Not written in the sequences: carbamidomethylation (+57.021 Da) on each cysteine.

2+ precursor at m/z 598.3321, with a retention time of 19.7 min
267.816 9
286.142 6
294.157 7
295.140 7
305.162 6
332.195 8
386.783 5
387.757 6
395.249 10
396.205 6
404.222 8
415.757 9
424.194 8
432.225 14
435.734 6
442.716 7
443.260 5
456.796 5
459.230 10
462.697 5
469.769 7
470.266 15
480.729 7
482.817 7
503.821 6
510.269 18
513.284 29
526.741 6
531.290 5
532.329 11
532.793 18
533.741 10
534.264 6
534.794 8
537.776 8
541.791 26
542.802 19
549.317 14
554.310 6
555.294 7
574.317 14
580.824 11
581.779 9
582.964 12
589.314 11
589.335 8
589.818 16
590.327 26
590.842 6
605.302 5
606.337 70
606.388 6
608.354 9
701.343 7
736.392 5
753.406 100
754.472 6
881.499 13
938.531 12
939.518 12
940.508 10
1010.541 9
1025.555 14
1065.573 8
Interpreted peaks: 549.317 = y(4), 606.337 = y(5), 753.406 = y(6), 881.499 = y(7), 938.531 = y(8), 469.769 = y(8)++, 1025.555 = y(9), 513.284 = y(9)++, 541.791 = y(10)++, 443.260 = b(5), 590.327 = b(6), 305.162 = y(2)-NH3, 404.222 = y(3)-NH3, 589.314 = y(5)-NH3, 736.392 = y(6)-NH3, 532.793 = y(10)-H2O++, 589.335 = precursor-H2O++, 589.818 = precursor-NH3++, 432.225 = internal FGQV
Peptide call: LGSGKFGQVFR
Confidence in the match: 99%
Modifications: none | Elemental formula: C55H86N16O14 | Precursor mass error: -1.1 ppm | Bond coverage: 7 of 10 | Measured neutral mass: 1194.650 Da | Residues whose order the peaks leave open: Q8-R11

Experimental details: Species: Ovis aries. The protease used was trypsin. Recorded on timsTOF Pro.